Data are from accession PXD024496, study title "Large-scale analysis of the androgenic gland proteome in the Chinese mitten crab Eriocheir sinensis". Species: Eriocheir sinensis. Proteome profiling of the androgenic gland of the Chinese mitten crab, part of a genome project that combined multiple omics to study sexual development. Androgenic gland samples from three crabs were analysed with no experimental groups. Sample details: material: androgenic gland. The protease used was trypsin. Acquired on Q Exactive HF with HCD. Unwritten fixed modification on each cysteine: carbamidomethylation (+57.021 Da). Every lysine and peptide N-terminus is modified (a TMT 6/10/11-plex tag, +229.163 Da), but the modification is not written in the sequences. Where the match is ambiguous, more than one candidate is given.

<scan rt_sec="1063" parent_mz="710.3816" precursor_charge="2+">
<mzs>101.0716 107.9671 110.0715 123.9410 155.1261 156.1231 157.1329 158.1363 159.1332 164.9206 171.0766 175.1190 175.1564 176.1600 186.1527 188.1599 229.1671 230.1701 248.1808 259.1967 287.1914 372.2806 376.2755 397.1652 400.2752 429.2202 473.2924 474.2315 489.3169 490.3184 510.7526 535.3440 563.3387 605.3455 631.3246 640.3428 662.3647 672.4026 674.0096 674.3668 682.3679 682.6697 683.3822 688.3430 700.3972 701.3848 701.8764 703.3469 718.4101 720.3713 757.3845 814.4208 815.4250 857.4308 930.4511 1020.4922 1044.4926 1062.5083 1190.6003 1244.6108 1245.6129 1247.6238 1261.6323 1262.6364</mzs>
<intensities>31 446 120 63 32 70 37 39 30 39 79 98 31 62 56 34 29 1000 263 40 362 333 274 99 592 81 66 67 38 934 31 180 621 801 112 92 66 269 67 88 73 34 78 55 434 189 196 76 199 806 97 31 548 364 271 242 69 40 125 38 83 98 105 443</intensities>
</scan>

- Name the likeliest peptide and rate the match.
  1. GIYHN[Deamidated]DNK (very strong, 99%)

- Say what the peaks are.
  376.2755: y1 +K, 490.3184: y2 +N, 605.3455: y3 +D, 720.3713: y4 +N[Deamidated], 857.4308: y5 +H, 429.2202: y5^2, 1020.4922: y6 +Y, 510.7526: y6^2, 287.1914: b1 +G, 400.2752: b2 +I, 563.3387: b3 +Y, 700.3972: b4 +H, 815.4250: b5 +N[Deamidated], 930.4511: b6 +D, 1044.4926: b7 +N, 473.2924: y2-NH3, 703.3469: y4-NH3, 259.1967: a1, 372.2806: a2, 535.3440: a3, 672.4026: a4, 701.3848: p-H2O^2, 701.8764: p-NH3^2, 110.0715: H immonium, 230.1701: tag ion

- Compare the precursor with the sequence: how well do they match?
  Against the calculated m/z of 710.3853, the error is -5.2 ppm.

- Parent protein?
  Arginine kinase (Q9NH48), residues 209 to 216.